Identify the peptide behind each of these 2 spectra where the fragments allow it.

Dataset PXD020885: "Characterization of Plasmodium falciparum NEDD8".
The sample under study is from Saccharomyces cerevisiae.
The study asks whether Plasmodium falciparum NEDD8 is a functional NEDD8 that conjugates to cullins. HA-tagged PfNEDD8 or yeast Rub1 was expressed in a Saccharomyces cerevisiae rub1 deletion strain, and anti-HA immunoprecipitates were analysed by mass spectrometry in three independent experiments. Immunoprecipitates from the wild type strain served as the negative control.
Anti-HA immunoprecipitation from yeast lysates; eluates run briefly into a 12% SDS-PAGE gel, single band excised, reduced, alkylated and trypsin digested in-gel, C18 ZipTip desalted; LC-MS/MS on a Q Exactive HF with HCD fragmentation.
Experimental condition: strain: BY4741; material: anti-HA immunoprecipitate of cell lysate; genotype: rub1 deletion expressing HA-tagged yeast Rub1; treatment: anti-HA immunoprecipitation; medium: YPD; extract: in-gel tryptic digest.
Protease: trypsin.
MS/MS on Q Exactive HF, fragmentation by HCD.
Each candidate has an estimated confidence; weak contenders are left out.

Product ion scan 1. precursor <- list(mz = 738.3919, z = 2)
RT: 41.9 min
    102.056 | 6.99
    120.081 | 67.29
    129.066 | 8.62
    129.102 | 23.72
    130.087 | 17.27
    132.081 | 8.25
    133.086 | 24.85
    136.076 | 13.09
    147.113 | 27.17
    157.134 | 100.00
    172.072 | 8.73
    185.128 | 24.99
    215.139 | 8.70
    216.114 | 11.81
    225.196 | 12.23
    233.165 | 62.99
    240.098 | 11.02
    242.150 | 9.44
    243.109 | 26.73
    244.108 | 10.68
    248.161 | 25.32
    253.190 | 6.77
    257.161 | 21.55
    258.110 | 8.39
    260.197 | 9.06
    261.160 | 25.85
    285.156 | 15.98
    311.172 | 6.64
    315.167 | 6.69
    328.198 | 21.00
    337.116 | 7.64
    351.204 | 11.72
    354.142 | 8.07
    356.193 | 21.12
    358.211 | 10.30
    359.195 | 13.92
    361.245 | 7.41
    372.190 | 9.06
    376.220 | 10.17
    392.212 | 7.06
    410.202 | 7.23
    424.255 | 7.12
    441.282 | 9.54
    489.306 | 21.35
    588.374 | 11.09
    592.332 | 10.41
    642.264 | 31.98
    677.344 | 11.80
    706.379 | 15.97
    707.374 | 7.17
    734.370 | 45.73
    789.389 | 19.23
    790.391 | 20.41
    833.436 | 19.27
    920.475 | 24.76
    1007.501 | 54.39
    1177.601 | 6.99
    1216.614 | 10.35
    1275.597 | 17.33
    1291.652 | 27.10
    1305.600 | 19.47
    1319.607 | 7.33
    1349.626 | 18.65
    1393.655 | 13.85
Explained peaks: {"147.113": "y1+", "260.197": "y2+", "361.245": "y3+", "677.344": "y7+", "734.370": "y8+", "833.436": "y9+", "920.475": "y10+", "1007.501": "y11+", "1177.601": "y13+", "1291.652": "y15+", "185.128": "b2+", "242.150": "b3+", "356.193": "b5+", "129.102": "y1-H2O+", "130.087": "y1-NH3+", "1216.614": "y14-H2O+", "157.134": "a2+", "328.198": "a5+", "172.072": "int(GGG)", "285.156": "int(IGGG)", "315.167": "int(GGLS)"}
Suggested sequence: AIGGGLSSVGGGS[+27.9949]STIK (confidence 40%); alternatively AIGGGLSSVGGGSS[+27.9949]TIK (confidence 40%)
Localization is not certain.

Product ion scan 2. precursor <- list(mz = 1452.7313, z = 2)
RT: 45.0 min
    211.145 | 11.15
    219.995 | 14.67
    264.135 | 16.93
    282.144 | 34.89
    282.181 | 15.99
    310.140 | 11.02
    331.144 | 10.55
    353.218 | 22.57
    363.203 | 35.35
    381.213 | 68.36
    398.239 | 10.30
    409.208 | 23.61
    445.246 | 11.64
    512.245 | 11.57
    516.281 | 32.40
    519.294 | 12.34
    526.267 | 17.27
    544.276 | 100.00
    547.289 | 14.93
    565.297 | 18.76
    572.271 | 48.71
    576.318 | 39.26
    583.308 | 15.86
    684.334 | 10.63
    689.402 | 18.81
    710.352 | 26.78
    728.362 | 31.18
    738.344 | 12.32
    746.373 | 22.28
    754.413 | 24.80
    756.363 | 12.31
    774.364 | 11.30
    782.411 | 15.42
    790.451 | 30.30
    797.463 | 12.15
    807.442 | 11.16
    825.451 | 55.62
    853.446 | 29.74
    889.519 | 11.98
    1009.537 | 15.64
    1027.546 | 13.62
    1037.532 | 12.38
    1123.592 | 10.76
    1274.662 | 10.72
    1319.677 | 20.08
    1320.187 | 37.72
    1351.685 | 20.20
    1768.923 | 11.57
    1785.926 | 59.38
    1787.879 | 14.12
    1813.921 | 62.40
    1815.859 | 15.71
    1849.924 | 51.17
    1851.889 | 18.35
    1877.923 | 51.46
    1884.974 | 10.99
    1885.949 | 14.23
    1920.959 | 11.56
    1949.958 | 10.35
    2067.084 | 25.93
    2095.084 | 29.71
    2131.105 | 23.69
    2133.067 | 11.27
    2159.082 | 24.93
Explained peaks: {"519.294": "y4+", "576.318": "y5+", "689.402": "y6+", "790.451": "y7+", "889.519": "y8+", "1123.592": "y10+", "1877.923": "y18+", "2159.082": "y21+", "1351.685": "y26++", "583.308": "b6+", "746.373": "b7+", "1027.546": "b10+", "1813.921": "y18-CH4SO+", "2095.084": "y21-CH4SO+", "1319.677": "y26-CH4SO++", "282.144": "b3-H2O+", "565.297": "b6-H2O+", "728.362": "b7-H2O+", "1009.537": "b10-H2O+", "1851.889": "b19-NH3+", "282.181": "int(PLA)", "331.144": "int(LGC[+57.0215])", "381.213": "int(PPSV)", "445.246": "int(YPLA)", "544.276": "int(PPSVY)", "1320.187": "y26-CH4SO++ iso1"}
Suggested sequence: TTPPSVYPLAPGS[+27.9949]AAQTNSM[+15.9949]VTLGC[+57.0215]LVK (confidence 20%); alternatively TTPPSVYPLAPGSAAQT[+27.9949]NSM[+15.9949]VTLGC[+57.0215]LVK (confidence 15%)
Localization is not certain.